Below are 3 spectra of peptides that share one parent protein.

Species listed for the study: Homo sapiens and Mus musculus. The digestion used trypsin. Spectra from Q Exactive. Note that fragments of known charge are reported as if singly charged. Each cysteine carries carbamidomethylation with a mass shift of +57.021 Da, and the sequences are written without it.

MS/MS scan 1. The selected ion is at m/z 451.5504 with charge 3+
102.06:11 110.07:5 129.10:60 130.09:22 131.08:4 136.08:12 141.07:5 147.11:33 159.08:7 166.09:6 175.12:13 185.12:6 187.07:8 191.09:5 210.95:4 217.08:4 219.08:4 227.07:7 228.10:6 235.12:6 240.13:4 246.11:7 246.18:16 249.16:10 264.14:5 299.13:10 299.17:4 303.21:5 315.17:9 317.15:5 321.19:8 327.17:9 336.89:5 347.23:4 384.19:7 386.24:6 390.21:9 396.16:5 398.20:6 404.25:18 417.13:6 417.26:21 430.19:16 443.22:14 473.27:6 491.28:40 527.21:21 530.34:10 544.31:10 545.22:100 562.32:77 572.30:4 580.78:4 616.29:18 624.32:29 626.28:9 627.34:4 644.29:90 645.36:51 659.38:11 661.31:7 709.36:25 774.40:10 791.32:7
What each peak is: {"147.11": "y1", "246.18": "y2", "347.23": "y3", "404.25": "y4", "491.28": "y5", "562.32": "y6", "709.36": "y7", "315.17": "b3", "430.19": "b4", "545.22": "b5", "644.29": "b6", "791.32": "b7", "396.16": "b7²⁺", "129.10": "y1-H2O", "130.09": "y1-NH3", "386.24": "y4-H2O", "473.27": "y5-H2O", "544.31": "y6-H2O", "645.36": "y7-CH4SO", "527.21": "b5-H2O", "626.28": "b6-H2O", "616.29": "a6", "131.08": "int. AS-CO", "141.07": "int. AS-H2O", "159.08": "int. AS", "187.07": "int. GE", "191.09": "int. M(+15.99)A-CO", "219.08": "int. M(+15.99)A", "228.10": "int. SGT-H2O", "246.11": "int. SGT", "317.15": "int. ASGT", "417.13": "int. GEDD", "102.06": "imm. E"}
Best hit: KGEDDVM(+15.99)ASGTVK (high)

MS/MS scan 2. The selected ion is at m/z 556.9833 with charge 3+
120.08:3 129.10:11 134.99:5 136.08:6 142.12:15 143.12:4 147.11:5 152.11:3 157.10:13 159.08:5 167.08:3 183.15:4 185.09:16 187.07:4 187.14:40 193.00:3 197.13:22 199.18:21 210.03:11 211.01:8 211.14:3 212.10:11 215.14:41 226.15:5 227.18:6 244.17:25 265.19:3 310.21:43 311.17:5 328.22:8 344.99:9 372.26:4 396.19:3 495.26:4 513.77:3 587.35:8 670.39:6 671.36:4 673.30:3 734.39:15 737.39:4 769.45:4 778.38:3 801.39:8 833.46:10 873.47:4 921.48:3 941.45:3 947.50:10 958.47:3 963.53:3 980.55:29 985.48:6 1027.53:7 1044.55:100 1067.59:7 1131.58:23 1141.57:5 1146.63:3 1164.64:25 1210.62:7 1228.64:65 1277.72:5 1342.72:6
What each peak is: {"147.11": "y1", "244.17": "y2", "372.26": "y3", "587.35": "y5", "734.39": "y6", "833.46": "y7", "947.50": "y8", "1044.55": "y9", "1131.58": "y10", "1228.64": "y11", "671.36": "y12²⁺", "215.14": "b2", "328.22": "b3", "129.10": "y1-H2O", "226.15": "y2-H2O", "670.39": "y6-CH4SO", "769.45": "y7-CH4SO", "980.55": "y9-CH4SO", "1027.53": "y9-NH3", "513.77": "y9-H2O²⁺", "1067.59": "y10-CH4SO", "1164.64": "y11-CH4SO", "1210.62": "y11-H2O", "1277.72": "y12-CH4SO", "197.13": "b2-H2O", "310.21": "b3-H2O", "187.14": "a2", "157.10": "int. PS-CO", "167.08": "int. PS-H2O", "183.15": "int. IP-CO", "185.09": "int. PS", "199.18": "int. II-CO", "211.14": "int. IP", "212.10": "int. PN", "227.18": "int. II", "311.17": "int. PNV", "396.19": "int. PSPN", "495.26": "int. PSPNV", "673.30": "int. PNVM(+15.99)SQ"}
Best hit: ITIIPSPNVM(+15.99)SQKPK (high)

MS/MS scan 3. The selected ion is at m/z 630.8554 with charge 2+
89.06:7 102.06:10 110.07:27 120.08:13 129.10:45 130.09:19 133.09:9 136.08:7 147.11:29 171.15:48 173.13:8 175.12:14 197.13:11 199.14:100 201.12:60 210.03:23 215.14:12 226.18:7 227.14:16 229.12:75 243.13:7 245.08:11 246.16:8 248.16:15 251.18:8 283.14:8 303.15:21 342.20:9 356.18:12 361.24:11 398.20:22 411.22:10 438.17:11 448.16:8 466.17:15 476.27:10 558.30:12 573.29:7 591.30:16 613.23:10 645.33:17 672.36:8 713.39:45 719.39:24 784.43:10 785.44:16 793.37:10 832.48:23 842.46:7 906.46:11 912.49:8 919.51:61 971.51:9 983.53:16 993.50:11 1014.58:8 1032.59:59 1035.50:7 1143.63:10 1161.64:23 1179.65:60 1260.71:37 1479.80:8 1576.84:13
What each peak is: {"147.11": "y1", "248.16": "y2", "361.24": "y3", "476.27": "y4", "591.30": "y5", "719.39": "y6", "832.48": "y7", "919.51": "y8", "1032.59": "y9", "1161.64": "y10", "229.12": "b2", "342.20": "b3", "785.44": "b7", "129.10": "y1-H2O", "130.09": "y1-NH3", "573.29": "y5-H2O", "1014.58": "y9-H2O", "1143.63": "y10-H2O", "411.22": "b4-H2O", "201.12": "a2", "1260.71": "prec", "102.06": "imm. E"}
Best hit: VELSLKDDLTK (high)

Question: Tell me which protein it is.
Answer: Filamin-A-interacting protein 1 (Filip1, Q9CS72, Mus musculus).

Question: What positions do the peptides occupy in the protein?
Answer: KGEDDVMASGTVK (44-56), VELSLKDDLTK (490-500), ITIIPSPNVMSQKPK (952-966).

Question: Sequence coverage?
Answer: 3% coverage, from 39 of 1214 residues.